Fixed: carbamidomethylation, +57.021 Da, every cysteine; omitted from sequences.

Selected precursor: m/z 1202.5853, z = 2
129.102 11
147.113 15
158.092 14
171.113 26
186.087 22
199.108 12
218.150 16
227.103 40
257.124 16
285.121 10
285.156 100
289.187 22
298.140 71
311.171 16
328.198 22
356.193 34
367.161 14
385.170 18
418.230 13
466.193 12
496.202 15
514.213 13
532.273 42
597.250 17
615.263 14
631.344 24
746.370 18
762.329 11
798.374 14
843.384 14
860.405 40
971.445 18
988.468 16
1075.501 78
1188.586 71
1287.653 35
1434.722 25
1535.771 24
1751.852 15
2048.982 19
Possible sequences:
* VANAPEASETFVLSQNDVNEAAK (99%)
PTMs: none
Theoretical neutral mass: 2403.1554 Da
Precursor error: +0.3 ppm
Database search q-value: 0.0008
Neutral mass: 2403.156 Da
Order not fixed by the main ion series: V1-A2, P5-A7, S8-E9
Fragment ions: 285.156 [b3]; 1075.501 [y10]; 298.140 [internal APE]; 1188.586 [y11]; 532.273 [y5]; 227.103 [internal PE]; 860.405 [y8]; 1287.653 [y12]; 356.193 [b4]; 171.113 [b2]; 1434.722 [y13]; 1535.771 [y14]; 631.344 [y6]; 186.087 [internal AN]; 289.187 [y3]; 328.198 [a4]; 2048.982 [y19]; 746.370 [y7]; 971.445 [y9-NH3]; 385.170 [internal PEAS]; 988.468 [y9]; 257.124 [internal ANA]; 218.150 [y2]; 1751.852 [y16]; 147.113 [y1]; 843.384 [y8-NH3]; 158.092 [internal AN-CO]; 615.263 [internal PEASET]; 514.213 [internal PEASE]; 418.230 [y4]; 199.108 [internal PE-CO]; 129.102 [y1-H2O]

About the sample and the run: Species in the dataset: Spodoptera frugiperda and Trichoplusia ni. Experimental condition: strain: Sf21; material: cells; extract: tryptic peptides, high pH reversed-phase prefractionated; method: MaxQuant Andromeda peak list, HCD FTMS. The peptides result from digestion with trypsin. Charge deconvolution was applied to those fragments whose charge was readable.